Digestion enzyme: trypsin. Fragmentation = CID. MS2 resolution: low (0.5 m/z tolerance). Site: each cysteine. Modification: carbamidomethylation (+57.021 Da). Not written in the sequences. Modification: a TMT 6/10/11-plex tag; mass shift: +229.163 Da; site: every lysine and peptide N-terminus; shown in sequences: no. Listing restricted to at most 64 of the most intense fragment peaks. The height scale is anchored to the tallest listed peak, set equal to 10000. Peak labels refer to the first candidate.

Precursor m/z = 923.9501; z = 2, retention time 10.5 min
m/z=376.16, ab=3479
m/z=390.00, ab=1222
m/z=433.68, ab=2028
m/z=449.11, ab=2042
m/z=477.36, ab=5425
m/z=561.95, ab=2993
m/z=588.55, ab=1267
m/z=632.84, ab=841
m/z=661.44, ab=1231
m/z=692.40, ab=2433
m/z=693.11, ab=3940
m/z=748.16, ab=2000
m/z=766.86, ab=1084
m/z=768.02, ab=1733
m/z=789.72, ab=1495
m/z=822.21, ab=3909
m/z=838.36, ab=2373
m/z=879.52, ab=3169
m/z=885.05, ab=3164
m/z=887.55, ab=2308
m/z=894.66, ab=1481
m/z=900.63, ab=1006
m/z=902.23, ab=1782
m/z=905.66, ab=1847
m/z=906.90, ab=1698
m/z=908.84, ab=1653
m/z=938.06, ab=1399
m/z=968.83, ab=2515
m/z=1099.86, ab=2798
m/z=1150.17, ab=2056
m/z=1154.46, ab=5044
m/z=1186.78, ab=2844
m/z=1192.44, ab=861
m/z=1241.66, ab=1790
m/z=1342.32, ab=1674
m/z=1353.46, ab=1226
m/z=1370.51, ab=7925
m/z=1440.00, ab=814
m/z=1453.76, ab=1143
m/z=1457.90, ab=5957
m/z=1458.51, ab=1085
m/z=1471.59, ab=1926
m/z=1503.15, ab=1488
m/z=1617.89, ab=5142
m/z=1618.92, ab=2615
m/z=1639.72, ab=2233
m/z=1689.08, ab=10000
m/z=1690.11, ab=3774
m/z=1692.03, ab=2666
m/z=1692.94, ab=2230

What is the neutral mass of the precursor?
1845.886 Da = 2 × (m/z − 1.00728).

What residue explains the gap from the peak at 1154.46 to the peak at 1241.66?
The gap amounts to 87.20; the matching residue is serine (S) at residue mass 87.03.

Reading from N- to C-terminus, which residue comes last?
Lysine, symbol K.

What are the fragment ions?
376.16 [y1 +K] | 477.36 [y2 +T] | 693.11 [y4 +SE] | 822.21 [y5 +E] | 1186.78 [y8 +SYN] | 1457.90 [y11 +SPS] | 390.00 [b1 +C] | 661.44 [b4 +SPS] | 748.16 [b5 +S] | 1154.46 [b8 +YNE] | 1241.66 [b9 +S] | 1471.59 [b11 +ET] | 449.11 [a2] | 1353.46 [b10-NH3 or y10-NH3] | 1370.51 [y10 or b10]

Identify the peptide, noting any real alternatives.
CSPSSYNESETK, 0.99